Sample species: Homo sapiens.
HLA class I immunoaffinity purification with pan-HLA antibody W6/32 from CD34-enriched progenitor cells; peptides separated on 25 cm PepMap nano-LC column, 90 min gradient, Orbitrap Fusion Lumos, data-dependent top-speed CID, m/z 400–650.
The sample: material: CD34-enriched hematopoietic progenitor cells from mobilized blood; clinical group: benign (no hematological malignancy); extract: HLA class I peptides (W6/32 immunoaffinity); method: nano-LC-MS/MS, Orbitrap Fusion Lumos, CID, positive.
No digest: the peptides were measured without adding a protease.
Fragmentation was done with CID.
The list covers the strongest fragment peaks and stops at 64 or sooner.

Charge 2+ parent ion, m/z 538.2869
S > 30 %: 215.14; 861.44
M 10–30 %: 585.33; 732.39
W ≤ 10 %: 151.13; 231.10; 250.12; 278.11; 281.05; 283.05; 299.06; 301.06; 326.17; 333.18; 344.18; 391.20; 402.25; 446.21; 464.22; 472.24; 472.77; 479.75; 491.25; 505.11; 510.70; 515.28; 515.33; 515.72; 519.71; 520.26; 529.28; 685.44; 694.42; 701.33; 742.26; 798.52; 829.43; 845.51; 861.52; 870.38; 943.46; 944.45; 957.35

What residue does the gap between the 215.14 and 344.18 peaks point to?
Spacing 129.04 -> glutamate (E), residue mass 129.04.

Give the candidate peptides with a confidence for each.
KLDDIFEPV
Match probability: 99%

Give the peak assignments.
y2 215.14
y3-H2O 326.17
y3 344.18
b4 472.24
b8(2+) 479.75
y4 491.25
prec-H2O(2+) 529.28
b5 585.33
b6 732.39
b7 861.44
Likely interfering peptide: NYIGLINRI [z=2] - b2 278.11, b3 391.20, y3 402.25, y4 515.33, y6 685.44, y7 798.52